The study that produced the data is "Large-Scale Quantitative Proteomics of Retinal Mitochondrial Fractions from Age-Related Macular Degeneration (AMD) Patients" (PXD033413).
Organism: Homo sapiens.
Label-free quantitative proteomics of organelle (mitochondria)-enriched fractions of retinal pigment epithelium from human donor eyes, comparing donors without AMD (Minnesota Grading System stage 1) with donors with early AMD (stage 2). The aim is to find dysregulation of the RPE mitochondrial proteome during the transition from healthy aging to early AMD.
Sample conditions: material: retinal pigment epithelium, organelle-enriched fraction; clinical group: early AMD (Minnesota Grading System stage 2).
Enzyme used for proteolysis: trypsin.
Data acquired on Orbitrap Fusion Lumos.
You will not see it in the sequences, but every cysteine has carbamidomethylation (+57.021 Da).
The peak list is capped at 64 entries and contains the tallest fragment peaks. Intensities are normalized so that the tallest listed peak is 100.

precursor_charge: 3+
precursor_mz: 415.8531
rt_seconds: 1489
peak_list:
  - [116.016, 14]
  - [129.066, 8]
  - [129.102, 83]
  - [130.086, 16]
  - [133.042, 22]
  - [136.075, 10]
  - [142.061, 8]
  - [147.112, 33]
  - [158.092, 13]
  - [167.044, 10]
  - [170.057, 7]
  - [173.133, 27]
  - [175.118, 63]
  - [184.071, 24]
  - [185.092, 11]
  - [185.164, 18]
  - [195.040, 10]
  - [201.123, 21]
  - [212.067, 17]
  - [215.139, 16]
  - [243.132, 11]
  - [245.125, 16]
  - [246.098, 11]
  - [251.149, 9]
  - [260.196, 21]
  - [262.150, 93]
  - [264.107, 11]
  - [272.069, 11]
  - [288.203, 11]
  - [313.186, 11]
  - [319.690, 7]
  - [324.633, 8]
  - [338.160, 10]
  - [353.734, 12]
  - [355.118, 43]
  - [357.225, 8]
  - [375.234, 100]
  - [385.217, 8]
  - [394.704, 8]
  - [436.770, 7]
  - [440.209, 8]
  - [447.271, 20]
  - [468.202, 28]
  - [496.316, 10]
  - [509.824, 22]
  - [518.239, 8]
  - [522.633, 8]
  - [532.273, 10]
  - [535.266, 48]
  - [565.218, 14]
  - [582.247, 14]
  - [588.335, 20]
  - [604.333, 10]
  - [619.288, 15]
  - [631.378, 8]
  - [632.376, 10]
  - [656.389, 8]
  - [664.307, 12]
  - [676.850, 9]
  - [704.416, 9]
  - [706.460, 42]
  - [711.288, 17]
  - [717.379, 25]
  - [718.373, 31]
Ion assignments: y1 175.12, y2 262.15, y3 375.23, y4 535.27, y5 664.31, b3 355.12, b4 468.20, b5 582.25, b6 711.29, y1-NH3 158.09, y2-NH3 245.13, y3-H2O 357.23, y4-NH3 518.24, b5-NH3 565.22, a4 440.21, immonium C(cam) 133.04
Shortlist: {"GCHINECLSR": 0.99}
Modifications: only the fixed ones
Chemical formula: C48H80N18O17S2
Intensity explained: 40%
Bonds covered: 7 of 9
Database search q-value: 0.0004
Protein's organism: Homo sapiens
Observed mass: 1244.537 Da
Order taken from the database: G1-H3